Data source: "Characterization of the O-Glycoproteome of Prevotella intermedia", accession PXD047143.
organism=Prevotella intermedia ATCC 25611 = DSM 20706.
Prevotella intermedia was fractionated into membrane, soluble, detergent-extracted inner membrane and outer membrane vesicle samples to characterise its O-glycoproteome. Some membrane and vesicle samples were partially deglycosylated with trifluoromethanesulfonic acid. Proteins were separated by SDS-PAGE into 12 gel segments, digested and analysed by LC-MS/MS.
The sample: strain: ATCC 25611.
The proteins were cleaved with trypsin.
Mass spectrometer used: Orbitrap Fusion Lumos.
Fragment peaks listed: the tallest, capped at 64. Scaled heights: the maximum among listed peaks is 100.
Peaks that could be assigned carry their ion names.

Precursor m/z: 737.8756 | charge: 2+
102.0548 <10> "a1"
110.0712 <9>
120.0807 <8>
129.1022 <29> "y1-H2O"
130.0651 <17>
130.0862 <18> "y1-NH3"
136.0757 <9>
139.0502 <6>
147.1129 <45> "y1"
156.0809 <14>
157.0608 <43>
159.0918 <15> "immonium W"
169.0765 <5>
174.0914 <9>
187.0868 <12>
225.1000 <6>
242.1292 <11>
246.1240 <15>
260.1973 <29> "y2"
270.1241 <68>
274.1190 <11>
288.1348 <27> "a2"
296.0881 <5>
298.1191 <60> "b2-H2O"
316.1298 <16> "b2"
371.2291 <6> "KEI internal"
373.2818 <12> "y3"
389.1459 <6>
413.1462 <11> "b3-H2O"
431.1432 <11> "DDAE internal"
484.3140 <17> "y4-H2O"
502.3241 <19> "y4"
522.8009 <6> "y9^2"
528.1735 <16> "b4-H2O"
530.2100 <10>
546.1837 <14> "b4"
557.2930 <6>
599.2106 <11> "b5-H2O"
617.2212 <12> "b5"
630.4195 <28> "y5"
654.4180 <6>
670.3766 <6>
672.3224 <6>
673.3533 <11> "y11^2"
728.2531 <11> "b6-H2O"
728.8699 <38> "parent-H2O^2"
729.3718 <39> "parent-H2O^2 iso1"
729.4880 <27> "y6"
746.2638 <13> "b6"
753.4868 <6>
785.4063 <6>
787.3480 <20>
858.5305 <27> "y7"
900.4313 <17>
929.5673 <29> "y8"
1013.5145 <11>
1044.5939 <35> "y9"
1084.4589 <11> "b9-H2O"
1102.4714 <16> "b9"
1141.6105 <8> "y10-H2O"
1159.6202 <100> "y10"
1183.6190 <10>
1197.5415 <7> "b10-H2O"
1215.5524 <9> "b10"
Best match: [Acetyl]-SWDDAEVKEILK (80%)